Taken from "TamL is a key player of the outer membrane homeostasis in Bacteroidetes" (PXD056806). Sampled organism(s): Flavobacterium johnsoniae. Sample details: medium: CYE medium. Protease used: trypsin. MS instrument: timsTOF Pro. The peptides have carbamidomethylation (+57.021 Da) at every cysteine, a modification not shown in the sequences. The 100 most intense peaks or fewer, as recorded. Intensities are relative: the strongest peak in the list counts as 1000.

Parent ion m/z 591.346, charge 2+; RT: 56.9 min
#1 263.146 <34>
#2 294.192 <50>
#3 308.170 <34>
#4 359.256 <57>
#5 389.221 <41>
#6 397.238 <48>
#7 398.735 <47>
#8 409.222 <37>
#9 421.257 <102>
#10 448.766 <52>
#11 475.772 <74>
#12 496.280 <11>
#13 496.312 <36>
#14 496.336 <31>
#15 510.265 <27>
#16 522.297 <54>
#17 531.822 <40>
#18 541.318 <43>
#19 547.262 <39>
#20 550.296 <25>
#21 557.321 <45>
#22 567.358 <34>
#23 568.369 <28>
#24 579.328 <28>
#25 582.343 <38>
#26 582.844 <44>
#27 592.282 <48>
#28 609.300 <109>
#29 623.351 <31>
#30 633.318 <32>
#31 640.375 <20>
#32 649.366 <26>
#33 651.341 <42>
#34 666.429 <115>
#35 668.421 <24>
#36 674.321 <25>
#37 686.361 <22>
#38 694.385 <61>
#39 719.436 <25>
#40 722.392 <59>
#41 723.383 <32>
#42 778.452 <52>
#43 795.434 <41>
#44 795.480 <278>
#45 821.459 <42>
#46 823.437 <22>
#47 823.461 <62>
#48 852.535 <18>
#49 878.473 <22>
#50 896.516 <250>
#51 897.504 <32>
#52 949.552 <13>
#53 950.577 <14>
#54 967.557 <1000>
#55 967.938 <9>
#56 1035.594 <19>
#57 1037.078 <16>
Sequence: TIATEVAHLVK
How sure: 0.99
Modified residues: none
Formula: C53H92N14O16
Calculated mass: 1180.6816 Da
Matched intensity: 61%
Bond coverage: 8 of 10
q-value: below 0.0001
Taxon: Flavobacterium johnsoniae
Explained peaks: 308.170 (int. VAH) | 421.257 (int. VAHL) | 448.766 (y8²⁺) | 475.772 (y9-NH3²⁺) | 531.822 (y10-H2O²⁺) | 567.358 (y5) | 582.343 (p-H2O²⁺) | 582.844 (p-NH3²⁺) | 666.429 (y6) | 686.361 (b7) | 778.452 (y7-NH3) | 795.434 (a8) | 795.480 (y7) | 823.437 (b8) | 896.516 (y8) | 949.552 (y9-H2O) | 967.557 (y9) | 1035.594 (b10)